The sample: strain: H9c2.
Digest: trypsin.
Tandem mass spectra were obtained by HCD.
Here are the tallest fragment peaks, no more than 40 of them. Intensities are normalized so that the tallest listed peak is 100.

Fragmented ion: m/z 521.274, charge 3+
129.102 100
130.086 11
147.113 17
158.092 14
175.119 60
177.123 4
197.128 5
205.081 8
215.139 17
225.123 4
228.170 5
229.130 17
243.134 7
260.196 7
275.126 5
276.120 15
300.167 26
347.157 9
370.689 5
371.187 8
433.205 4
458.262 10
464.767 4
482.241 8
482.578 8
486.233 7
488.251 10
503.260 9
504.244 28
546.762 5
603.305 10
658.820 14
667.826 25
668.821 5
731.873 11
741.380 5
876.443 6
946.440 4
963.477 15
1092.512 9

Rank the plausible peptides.
VKELESSEDRLEK
Confidence: near certain, 99%

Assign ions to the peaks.
y1-H2O at 129.102, y1-NH3 at 130.086, y1 at 147.113, b2 at 228.170, y8(2+) at 482.241, y12(3+) at 488.251, y9(2+) at 546.762, y10(2+) at 603.305, y11-H2O(2+) at 658.820, y11(2+) at 667.826, y12(2+) at 731.873, y7 at 876.443, y8-NH3 at 946.440, y8 at 963.477, y9 at 1092.512